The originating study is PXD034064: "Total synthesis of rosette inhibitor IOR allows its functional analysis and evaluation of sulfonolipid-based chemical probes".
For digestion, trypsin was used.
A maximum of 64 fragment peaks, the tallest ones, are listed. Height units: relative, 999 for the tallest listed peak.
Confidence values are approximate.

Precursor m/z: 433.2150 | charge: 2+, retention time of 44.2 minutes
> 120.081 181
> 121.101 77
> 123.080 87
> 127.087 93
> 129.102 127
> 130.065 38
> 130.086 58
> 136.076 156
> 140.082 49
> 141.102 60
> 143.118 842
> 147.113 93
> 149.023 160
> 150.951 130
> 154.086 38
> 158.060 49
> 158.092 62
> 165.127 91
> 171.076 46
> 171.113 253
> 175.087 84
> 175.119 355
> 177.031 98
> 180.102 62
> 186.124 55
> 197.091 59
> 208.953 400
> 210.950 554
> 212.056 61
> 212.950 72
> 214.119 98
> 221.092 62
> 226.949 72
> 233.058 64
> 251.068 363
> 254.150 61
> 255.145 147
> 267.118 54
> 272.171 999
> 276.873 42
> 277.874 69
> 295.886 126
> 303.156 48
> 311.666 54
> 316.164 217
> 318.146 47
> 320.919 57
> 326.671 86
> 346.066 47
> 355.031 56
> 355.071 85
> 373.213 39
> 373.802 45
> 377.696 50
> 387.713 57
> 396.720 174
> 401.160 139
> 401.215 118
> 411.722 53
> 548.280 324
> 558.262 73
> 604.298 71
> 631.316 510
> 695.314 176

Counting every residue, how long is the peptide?
Length: 7 residues.

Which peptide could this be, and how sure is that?
GLM[Oxidation]FEPR
Chance of being right: 99%

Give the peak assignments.
mz,ion
175.119,y1
272.171,y2
401.215,y3
548.280,y4
695.314,y5
171.113,b2
318.146,b3
158.092,y1-NH3
255.145,y2-NH3
631.316,y5-CH4SO
254.150,b3-CH4SO
143.118,a2
120.081,imm. F

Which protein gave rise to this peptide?
Hydroxyproline-2-epimerase (GCM10007049_23820, A0A918Q193, Echinicola pacifica), residues 49 to 55 (not unique: other genes encoding it, 1).